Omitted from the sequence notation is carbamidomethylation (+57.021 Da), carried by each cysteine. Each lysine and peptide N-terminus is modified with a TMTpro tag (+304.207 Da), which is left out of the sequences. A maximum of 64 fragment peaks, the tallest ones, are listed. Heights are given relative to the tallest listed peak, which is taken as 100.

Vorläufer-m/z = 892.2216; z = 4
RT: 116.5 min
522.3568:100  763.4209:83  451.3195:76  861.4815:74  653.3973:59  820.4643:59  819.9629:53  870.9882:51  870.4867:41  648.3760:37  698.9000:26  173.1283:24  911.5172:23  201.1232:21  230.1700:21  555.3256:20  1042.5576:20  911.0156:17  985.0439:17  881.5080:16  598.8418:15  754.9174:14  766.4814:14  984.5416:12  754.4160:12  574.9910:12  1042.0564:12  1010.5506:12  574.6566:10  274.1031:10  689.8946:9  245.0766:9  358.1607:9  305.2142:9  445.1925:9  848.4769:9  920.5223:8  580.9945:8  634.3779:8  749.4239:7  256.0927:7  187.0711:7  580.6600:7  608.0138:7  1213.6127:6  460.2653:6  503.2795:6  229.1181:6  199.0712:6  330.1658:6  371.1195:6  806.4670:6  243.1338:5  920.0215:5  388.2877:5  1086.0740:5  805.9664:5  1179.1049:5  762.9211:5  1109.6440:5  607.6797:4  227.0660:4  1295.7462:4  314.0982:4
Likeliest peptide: KQEDSVTELTVEDSGESLEDLMAK (secure, 99%)
Formula: C133[13C]21H256N30[15N]6O56S
Error: +1.0 ppm
Bonds covered: 16 of 23
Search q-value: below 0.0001
From protein: Ubiquitin-like modifier-activating enzyme 5 (UBA5, Q9GZZ9)
Position in protein: 377-400
Neutral mass: 3564.857 Da
Assigned peaks: y2 (522.3568), b8(2+) (763.4209), y1 (451.3195), b10-H2O(2+) (861.4815), y3 (653.3973), b9(2+) isotope (820.4643), b9(2+) (819.9629), b10(2+) isotope (870.9882), b10(2+) (870.4867), b6(2+) (648.3760), b7(2+) (698.9000), int VT-CO (173.1283), b11-H2O(2+) isotope (911.5172), int VT (201.1232), b4(2+) (555.3256), b13(2+) isotope (1042.5576), b11-H2O(2+) (911.0156), b12(2+) isotope (985.0439), y5 (881.5080), b5(2+) (598.8418), b8-H2O(2+) isotope (754.9174), y4 (766.4814), b12(2+) (984.5416), b8-H2O(2+) (754.4160), b13(2+) (1042.0564), y6 (1010.5506), int SGE (274.1031), b7-H2O(2+) (689.8946), int ED (245.0766), int LED (358.1607), whole tag (305.2142), int TVED (445.1925), b11(2+) isotope (920.5223), int SGE-H2O (256.0927), int GE (187.0711), b17-NH3(2+) (1213.6127), int VE (229.1181), int VTE (330.1658), int EL (243.1338), b11(2+) (920.0215), b4 (1109.6440), int ED-H2O (227.0660), b6 (1295.7462)

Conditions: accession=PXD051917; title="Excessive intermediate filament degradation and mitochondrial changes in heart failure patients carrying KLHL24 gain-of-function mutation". The sample was taken from Homo sapiens. Enzyme used for proteolysis: trypsin. Run on Orbitrap Exploris 480, fragmented with HCD.